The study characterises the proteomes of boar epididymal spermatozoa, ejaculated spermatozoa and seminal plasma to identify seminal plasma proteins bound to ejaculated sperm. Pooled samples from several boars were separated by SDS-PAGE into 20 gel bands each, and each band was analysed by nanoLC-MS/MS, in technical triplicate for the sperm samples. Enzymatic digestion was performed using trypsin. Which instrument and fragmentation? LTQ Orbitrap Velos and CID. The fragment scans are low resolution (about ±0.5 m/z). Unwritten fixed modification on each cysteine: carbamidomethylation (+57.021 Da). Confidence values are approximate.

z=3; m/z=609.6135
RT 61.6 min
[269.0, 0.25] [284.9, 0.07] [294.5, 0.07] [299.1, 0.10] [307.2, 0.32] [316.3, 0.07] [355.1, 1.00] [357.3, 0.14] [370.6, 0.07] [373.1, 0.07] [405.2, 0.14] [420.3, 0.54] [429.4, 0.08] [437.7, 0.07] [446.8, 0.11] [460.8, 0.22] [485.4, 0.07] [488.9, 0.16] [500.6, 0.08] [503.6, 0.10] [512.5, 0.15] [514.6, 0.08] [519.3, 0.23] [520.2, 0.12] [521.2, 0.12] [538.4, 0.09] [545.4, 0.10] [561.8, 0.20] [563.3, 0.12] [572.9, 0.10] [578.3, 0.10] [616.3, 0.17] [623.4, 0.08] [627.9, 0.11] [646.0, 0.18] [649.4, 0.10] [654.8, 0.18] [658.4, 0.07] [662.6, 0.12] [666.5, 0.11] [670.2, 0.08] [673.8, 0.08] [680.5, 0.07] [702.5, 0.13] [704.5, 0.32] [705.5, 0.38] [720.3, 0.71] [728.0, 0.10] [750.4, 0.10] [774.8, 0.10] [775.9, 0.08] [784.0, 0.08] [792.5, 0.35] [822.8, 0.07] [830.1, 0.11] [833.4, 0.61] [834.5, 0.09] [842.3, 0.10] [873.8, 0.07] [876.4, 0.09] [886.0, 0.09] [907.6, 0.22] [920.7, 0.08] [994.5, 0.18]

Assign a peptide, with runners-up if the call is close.
PCVYEALSDSDAVLCK
Confidence: 99%

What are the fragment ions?
y2 (307.2); y3 (420.3); y4 (519.3); y6 (705.5); y7 (792.5); y8 (907.6); y9 (994.5); b3 (357.3); b5 (649.4); b6 (720.3); b7 (833.4); b8++ (460.8); b10++ (561.8); b13++ (704.5); b12++ or y12++ (654.8); b7 13C (834.5)

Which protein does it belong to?
Phosphatidylethanolamine binding protein 4 (PEBP4, A0A4X1VEI0), residues 117 to 132; the same sequence is also encoded elsewhere (other genes: 1).

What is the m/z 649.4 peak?
You are looking at b5 at m/z 649.4, which corresponds to the first 5 residues (PCVYE), charge 1+.

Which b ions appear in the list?
b3, b5, b6, b7, b8, b10 and b13.

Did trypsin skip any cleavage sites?
The peptide contains none.